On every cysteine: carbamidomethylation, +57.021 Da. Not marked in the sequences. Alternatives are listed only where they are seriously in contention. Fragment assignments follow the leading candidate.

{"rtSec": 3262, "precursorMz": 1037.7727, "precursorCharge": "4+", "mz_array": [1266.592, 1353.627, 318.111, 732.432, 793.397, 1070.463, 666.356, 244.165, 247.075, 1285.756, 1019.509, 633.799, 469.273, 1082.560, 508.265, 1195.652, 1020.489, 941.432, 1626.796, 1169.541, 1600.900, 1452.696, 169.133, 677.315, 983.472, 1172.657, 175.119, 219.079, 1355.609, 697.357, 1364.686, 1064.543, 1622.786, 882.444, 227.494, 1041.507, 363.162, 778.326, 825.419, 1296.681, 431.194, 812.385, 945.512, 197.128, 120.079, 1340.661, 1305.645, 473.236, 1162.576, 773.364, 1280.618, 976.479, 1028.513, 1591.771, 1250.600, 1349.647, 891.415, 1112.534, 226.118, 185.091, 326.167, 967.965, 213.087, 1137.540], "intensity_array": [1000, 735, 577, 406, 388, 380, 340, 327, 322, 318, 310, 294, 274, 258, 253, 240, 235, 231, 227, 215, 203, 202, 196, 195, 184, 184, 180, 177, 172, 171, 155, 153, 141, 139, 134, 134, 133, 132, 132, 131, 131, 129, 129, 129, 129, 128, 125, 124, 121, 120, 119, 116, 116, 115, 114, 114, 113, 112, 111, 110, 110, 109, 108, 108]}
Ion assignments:
imm. F	120.079
PV-CO internal	169.133
SP internal	185.091
PV internal	197.128
PD internal	213.087
PQ internal	226.118
y2+	244.165
y4+	469.273
PDLF internal	473.236
y11++	633.799
y12++	677.315
y6+	697.357
y7+	812.385
b7+	825.419
b8+	882.444
y8+	941.432
b18-NH3++	967.965
b18++	976.479
b19-NH3++	1041.507
b10-H2O+	1064.543
y9+	1070.463
b10+	1082.560
y10+	1169.541
b11+	1195.652
y11+	1266.592
b12+	1296.681
y12+	1353.627
y13+	1452.696
y15+	1622.786
b15+	1626.796
Rank 1: ALNEFHLGTVLTTDNPDLFINSIGLVSPVEEDNNPQPK
Confidence: 90%
Calculated monoisotopic mass: 4147.0750 Da | Mass error: -3.2 ppm | Intensity explained: 51% | Cleavages seen: 18 of 37 | Protein match: Prenylcysteine oxidase 1 (PCYOX1, F1N2K1) | Residues: 364-401

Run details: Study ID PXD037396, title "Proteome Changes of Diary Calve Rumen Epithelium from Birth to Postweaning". The biological source of the sample is Bos taurus. Sample details: strain: Holstein; material: rumen epithelium. For digestion, trypsin was used. Precursors were fragmented using HCD; instrument: Q Exactive HF.